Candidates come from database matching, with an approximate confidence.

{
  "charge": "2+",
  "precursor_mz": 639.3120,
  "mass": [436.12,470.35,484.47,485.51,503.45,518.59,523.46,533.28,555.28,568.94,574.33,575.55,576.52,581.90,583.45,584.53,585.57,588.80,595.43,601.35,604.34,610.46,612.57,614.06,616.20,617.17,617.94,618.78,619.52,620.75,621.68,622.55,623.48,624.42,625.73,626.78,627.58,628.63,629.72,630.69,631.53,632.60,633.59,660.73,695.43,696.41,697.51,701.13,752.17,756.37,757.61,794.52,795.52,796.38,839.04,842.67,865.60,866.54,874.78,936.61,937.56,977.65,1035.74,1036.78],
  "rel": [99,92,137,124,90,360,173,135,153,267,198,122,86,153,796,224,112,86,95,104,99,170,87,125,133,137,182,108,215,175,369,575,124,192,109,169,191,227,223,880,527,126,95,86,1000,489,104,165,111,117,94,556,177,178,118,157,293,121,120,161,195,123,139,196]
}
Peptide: IEVAAVGDSNM[Oxidation]R
Probability: 99%
PTMs: oxidation on M11 | Molecular formula: C51H88N16O20S | Precursor error: +1.0 ppm | Explained intensity: 46% | Bond coverage: 6 of 11 | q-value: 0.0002 | Order not fixed by the main ion series: I1-E2, G7-D8, S9-R12
Fragment annotation:
y6	695.43
precursor-H2O(2+)	630.69
b6	583.45
b7-H2O	622.55
y7	794.52
y6 13C	696.41
y10(2+)	518.59
y8	865.60
b6 13C	584.53
y7 13C	795.52
y4	523.46
y9	936.61
y10	1035.74
b5	484.47
b7-H2O 13C	623.48
y8 13C	866.54

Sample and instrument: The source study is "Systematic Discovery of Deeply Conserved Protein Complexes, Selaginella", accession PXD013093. This one is from Selaginella moellendorffii. Sample conditions: run type: fraction series; material: green tissue; extract: native protein extract, size exclusion chromatography; fraction: SEC fraction 04. Proteolysis: trypsin. Instrument for these spectra: Orbitrap Fusion Lumos. Fragment masses are of low resolution, good to about 0.5 m/z.